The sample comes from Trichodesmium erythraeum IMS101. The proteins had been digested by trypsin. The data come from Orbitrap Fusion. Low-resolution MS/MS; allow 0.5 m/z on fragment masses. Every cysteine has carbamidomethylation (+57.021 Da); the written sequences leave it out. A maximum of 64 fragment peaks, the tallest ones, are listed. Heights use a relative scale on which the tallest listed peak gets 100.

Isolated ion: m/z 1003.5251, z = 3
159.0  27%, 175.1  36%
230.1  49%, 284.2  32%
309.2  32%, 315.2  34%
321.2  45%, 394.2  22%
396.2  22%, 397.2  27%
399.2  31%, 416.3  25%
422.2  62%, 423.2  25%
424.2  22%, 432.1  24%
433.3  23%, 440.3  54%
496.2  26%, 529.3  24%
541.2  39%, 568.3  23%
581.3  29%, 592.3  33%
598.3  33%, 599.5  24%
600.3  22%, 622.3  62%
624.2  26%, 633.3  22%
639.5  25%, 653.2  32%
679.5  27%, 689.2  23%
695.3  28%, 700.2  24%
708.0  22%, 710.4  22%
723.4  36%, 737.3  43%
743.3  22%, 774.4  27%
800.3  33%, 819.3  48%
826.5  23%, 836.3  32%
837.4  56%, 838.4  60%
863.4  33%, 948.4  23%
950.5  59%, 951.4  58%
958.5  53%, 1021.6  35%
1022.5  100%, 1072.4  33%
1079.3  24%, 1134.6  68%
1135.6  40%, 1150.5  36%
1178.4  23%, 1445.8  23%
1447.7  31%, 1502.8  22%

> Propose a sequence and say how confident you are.
SAALNAGAYEMVISGAGPTLLALTNSLTSSK
Est. probability: 98%

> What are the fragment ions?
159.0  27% b2, 175.1  36% unassigned
230.1  49% b3, 284.2  32% unassigned
309.2  32% unassigned, 315.2  34% unassigned
321.2  45% y3, 394.2  22% unassigned
396.2  22% unassigned, 397.2  27% unassigned
399.2  31% unassigned, 416.3  25% unassigned
422.2  62% y4, 423.2  25% unassigned
424.2  22% unassigned, 432.1  24% unassigned
433.3  23% unassigned, 440.3  54% unassigned
496.2  26% unassigned, 529.3  24% unassigned
541.2  39% unassigned, 568.3  23% b7-NH3 or y11++
581.3  29% unassigned, 592.3  33% unassigned
598.3  33% unassigned, 599.5  24% unassigned
600.3  22% unassigned, 622.3  62% y6
624.2  26% unassigned, 633.3  22% unassigned
639.5  25% unassigned, 653.2  32% unassigned
679.5  27% unassigned, 689.2  23% unassigned
695.3  28% unassigned, 700.2  24% unassigned
708.0  22% unassigned, 710.4  22% unassigned
723.4  36% y14++, 737.3  43% unassigned
743.3  22% unassigned, 774.4  27% unassigned
800.3  33% unassigned, 819.3  48% b9
826.5  23% unassigned, 836.3  32% unassigned
837.4  56% y8, 838.4  60% unassigned
863.4  33% unassigned, 948.4  23% b10
950.5  59% y9, 951.4  58% unassigned
958.5  53% unassigned, 1021.6  35% y10
1022.5  100% unassigned, 1072.4  33% unassigned
1079.3  24% b11, 1134.6  68% y11
1135.6  40% y11 M+1, 1150.5  36% unassigned
1178.4  23% b12, 1445.8  23% y14
1447.7  31% unassigned, 1502.8  22% y15

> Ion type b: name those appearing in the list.
b2, b3, b9, b10, b11 and b12.

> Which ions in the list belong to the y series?
y3, y4, y6, y8, y9, y10, y11, y14 and y15.

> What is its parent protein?
Homoserine kinase (thrB, Q117D0), residues 244 to 274.